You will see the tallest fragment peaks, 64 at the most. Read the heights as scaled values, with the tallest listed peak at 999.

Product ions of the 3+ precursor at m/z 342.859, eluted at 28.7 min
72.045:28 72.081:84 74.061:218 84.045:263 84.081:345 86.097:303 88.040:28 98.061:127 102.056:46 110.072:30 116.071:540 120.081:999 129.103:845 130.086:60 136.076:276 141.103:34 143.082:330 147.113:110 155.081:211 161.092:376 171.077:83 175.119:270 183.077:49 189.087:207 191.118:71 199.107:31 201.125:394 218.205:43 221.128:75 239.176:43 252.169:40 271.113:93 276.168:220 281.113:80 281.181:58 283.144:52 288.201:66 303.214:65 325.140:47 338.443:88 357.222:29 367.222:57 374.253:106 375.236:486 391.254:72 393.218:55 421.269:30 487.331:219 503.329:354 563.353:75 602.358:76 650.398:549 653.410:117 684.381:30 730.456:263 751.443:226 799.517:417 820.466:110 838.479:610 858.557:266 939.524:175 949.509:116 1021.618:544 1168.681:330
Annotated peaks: 175.119 (y1); 276.168 (y2); 375.236 (y3); 503.329 (y4); 252.169 (y4²⁺); 650.398 (y5); 751.443 (y6); 838.479 (y7); 939.524 (y8); 189.087 (b2); 357.222 (y3-H2O); 367.222 (y6-H2O²⁺); 820.466 (y7-H2O); 171.077 (b2-H2O); 161.092 (a2); 72.081 (imm V); 74.061 (imm T); 84.081 (imm K-NH3); 120.081 (imm F)
Top hit: STSTFKVTR - confident, 99%
Molecular formula: C44H75N13O15
Monoisotopic mass: 1025.5506 Da
Matched intensity: 43%
Bond coverage: 8 of 8
Protein: Cation-independent mannose-6-phosphate receptor (IGF2R, P11717)

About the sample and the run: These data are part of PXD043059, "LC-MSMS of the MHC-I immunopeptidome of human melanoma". Sampled organism(s): Homo sapiens. The sample: extract: MHC class I immunoprecipitated peptides. A protease was not used on the sample before the peptides were measured. The instrument was orbitrap.